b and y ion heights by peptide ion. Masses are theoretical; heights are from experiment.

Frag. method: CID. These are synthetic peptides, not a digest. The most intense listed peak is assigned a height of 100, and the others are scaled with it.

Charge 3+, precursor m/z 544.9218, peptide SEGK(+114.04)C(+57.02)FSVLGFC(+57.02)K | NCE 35
217.0819	5	b_2
227.6096	1	y_3^2+
274.1034	1	b_3
307.1435	2	y_2
312.6623	11	y_5^2+
338.6396	8	b_5^2+
362.1965	3	y_6^2+
405.7126	2	y_7^2+
412.1738	4	b_6^2+
454.2119	13	y_3
455.6898	17	b_7^2+
479.2468	13	y_8^2+
505.2240	20	b_8^2+
511.2333	100	y_4
516.2413	12	b_4
559.2621	2	y_9^2+
561.7661	36	b_9^2+
590.2768	9	b_10^2+
624.3174	43	y_5
676.2719	10	b_5
680.3311	2	y_10^2+
708.8417	41	y_11^2+
723.3858	8	y_6
743.8263	3	b_12^2+
773.3630	1	y_12^2+
810.4178	5	y_7
823.3403	5	b_6
910.3723	3	b_7
957.4863	3	y_8
1009.4407	6	b_8

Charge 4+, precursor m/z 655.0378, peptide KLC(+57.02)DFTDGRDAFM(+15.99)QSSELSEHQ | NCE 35
284.1353	4	y_2
307.1506	2	y_5^2+
413.1779	7	y_3
415.1880	4	y_7^2+
440.6971	5	b_7^2+
458.7040	2	y_8^2+
500.2100	40	y_4
517.2439	2	b_4
522.7333	2	y_9^2+
525.2307	10	b_13^3+
547.2584	2	b_9^2+
567.9168	36	b_14^3+
579.9214	2	y_15^3+
596.2510	2	y_10^2+
596.9275	100	b_15^3+
604.7719	3	b_10^2+
613.2940	27	y_5
618.2637	4	y_16^3+
625.9382	4	b_16^3+
640.2904	9	b_11^2+
664.3123	4	b_5
668.9524	12	b_17^3+
669.7852	3	y_11^2+
700.9691	8	y_18^3+
706.6471	29	b_18^3+
713.8246	25	b_12^2+
735.6578	26	b_19^3+
742.3366	17	y_6
765.3600	2	b_6
778.6719	3	b_20^3+
787.3423	24	b_13^2+
792.6550	1	y_20^3+
824.3583	59	b_21^3+
829.3687	26	y_7
830.3497	16	y_21^3+
851.3716	24	b_14^2+
880.3869	11	b_7
894.8876	24	b_15^2+
916.4007	7	y_8
938.4036	7	b_16^2+
1002.9249	39	b_17^2+
1044.4592	2	y_9
1059.4669	2	b_18^2+

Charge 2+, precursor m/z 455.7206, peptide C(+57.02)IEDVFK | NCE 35
147.1128	4	y_1
274.1220	16	b_2
294.1812	12	y_2
393.2496	13	y_3
403.1646	4	b_3
508.2766	14	y_4
518.1915	8	b_4
617.2599	3	b_5
637.3192	100	y_5
750.4033	4	y_6
764.3284	3	b_6

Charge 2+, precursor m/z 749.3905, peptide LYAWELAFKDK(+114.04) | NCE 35
261.1557	15	y_1
277.1547	15	b_2
348.1918	14	b_3
376.1827	32	y_2
418.2372	1	y_6^2+
482.7585	1	y_7^2+
504.2776	63	y_3
534.2711	9	b_4
561.8027	2	b_9^2+
575.7982	6	y_8^2+
611.3168	24	y_9^2+
619.3162	3	b_10^2+
651.3461	100	y_4
663.3137	23	b_5
692.8484	56	y_10^2+
722.3832	91	y_5
776.3978	24	b_6
835.4672	65	y_6
847.4349	36	b_7
964.5098	47	y_7
994.5033	34	b_8
1122.5983	11	b_9
1150.5891	28	y_8
1221.6262	19	y_9
1237.6252	27	b_10

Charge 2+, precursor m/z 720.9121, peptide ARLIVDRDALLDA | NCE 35
412.7587	1	b_7^2+
470.2722	18	b_8^2+
505.7907	1	b_9^2+
553.3820	3	b_5
562.3328	4	b_10^2+
607.3430	1	y_11^2+
618.8748	9	b_11^2+
668.4090	20	b_6
676.3882	100	b_12^2+
685.3936	25	y_12^2+
773.4152	14	y_7
824.5101	1	b_7
888.4421	2	y_8
939.5370	3	b_8
987.5106	2	y_9
1010.5742	2	b_9
1100.5946	1	y_10
1213.6787	3	y_11

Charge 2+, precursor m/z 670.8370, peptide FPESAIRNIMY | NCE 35
245.1284	5	b_2
313.1216	19	y_2
374.1711	7	b_3
401.2163	1	b_7^2+
426.2057	2	y_3
458.2378	10	b_8^2+
461.2031	4	b_4
484.2551	2	y_8^2+
514.7798	58	b_9^2+
532.2402	7	b_5
540.2487	4	y_4
548.7764	2	y_9^2+
580.3000	100	b_10^2+
597.3028	35	y_10^2+
645.3243	8	b_6
696.3497	19	y_5
801.4254	9	b_7
809.4338	19	y_6
880.4709	10	y_7
915.4683	11	b_8
967.5030	16	y_8
1028.5524	51	b_9
1096.5455	14	y_9
1159.5929	18	b_10
1193.5983	1	y_10

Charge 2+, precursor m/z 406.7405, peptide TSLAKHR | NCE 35
175.1190	22	y_1
189.0870	10	b_2
256.1586	5	y_4^2+
302.1711	12	b_3
312.1779	100	y_2
319.6847	2	b_6^2+
356.2166	25	y_6^2+
373.2082	16	b_4
440.2728	29	y_3
501.3031	6	b_5
511.3099	47	y_4
624.3940	21	y_5
638.3621	4	b_6
711.4260	2	y_6

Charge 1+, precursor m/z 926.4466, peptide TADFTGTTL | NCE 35
492.2664	21	y_5
536.2351	17	b_5
593.2566	13	b_6
639.3348	16	y_6
694.3043	61	b_7
754.3618	20	y_7
795.3519	100	b_8

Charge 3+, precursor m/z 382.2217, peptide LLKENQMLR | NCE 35
227.1754	1	b_2
288.2030	2	y_2
355.2704	1	b_3
363.7109	100	b_6^2+
419.2435	3	y_3
459.7449	10	y_7^2+
516.2869	6	y_8^2+

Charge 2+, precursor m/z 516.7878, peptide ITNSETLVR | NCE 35
175.1190	8	y_1
215.1390	30	b_2
274.1874	11	y_2
329.1819	3	b_3
387.2714	9	y_3
409.7220	10	y_7^2+
416.2140	7	b_4
460.2458	14	y_8^2+
488.3191	29	y_4
545.2566	8	b_5
617.3617	20	y_5
646.3043	2	b_6
704.3937	27	y_6
759.3883	3	b_7
818.4366	100	y_7
858.4567	5	b_8
919.4843	17	y_8

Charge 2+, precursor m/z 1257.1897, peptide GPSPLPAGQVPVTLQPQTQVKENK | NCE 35
452.2504	2	b_5
518.2933	4	y_4
617.3617	3	y_5
620.3402	4	b_7
677.3617	3	b_8
745.4203	2	y_6
805.4203	6	b_9
846.4680	4	y_7
904.4887	24	b_10
947.5233	4	y_17^2+
974.5266	2	y_8
983.0418	1	y_18^2+
1001.5414	2	b_11
1031.5682	61	y_19^2+
1071.5793	74	y_9
1088.1102	3	y_20^2+
1100.6099	13	b_12
1127.1155	9	b_22^2+
1136.6366	45	y_21^2+
1180.1526	25	y_22^2+
1184.1370	12	b_23^2+
1199.6378	11	y_10
1201.6576	8	b_13
1228.6790	4	y_23^2+
1312.7219	7	y_11
1314.7416	10	b_14
1413.7697	19	y_12
1442.8002	25	b_15
1512.8380	2	y_13
1609.8907	100	y_14
1667.9115	3	b_17
1708.9592	15	y_15
1768.9592	2	b_18
1894.0393	8	y_17
1897.0178	2	b_19
1965.0764	1	y_18
1996.0862	4	b_20